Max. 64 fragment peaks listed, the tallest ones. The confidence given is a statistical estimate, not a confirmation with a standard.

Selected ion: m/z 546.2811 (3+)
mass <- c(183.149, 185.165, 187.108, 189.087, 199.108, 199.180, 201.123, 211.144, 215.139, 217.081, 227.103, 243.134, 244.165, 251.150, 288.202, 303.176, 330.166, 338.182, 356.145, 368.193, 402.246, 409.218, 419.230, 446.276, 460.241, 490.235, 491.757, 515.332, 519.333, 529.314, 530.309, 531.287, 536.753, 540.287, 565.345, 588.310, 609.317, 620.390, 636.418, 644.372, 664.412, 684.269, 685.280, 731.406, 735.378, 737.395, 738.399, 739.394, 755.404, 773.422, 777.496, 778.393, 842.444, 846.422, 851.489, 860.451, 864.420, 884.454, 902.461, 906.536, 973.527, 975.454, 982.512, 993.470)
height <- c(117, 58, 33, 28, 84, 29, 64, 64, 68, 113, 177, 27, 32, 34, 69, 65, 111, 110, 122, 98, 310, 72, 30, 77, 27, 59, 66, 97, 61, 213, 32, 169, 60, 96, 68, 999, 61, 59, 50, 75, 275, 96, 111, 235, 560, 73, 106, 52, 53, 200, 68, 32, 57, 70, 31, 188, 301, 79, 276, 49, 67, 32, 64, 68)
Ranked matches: {"KFGLTPEQ[+0.9840]FGENLR": "99%"}
Formula: C74H113N19O23 | Monoisotopic mass: 1635.8257 Da | Mass error: -2.6 ppm | Intensity explained: 56% | Cleavages seen: 8 of 13 | Protein match: Transcription elongation factor SPT6 (SUPT6H, Q7KZ85) | Location: 538-551 | Measured neutral mass: 1635.821 Da | Stretches of unproven order: K1-L4, T5-P6, L13-R14
Fragment annotation:
- internal TP, 199.108
- internal LT, 215.139
- internal PE, 227.103
- y2, 288.202
- internal PEQ[+0.9840], 356.145
- y6²⁺, 368.193
- y3, 402.246
- internal FGLT, 419.230
- b4, 446.276
- b5-H2O, 529.314
- y4, 531.287
- y9-H2O²⁺, 536.753
- y5, 588.310
- b6, 644.372
- y6, 735.378
- b7-H2O, 755.404
- b7, 773.422
- y7, 864.420
- b8-H2O, 884.454
- b8, 902.461
- y8-H2O, 975.454
- y8, 993.470

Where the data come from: Species: Homo sapiens. Recorded for this sample: run type: fraction series; material: cell lysate tryptic digest; method: 2D SCX-RP UHPLC-MS/MS, long gradients; fraction: SCX 100 mM salt step. Protease: trypsin. Fragmentation was carried out by HCD.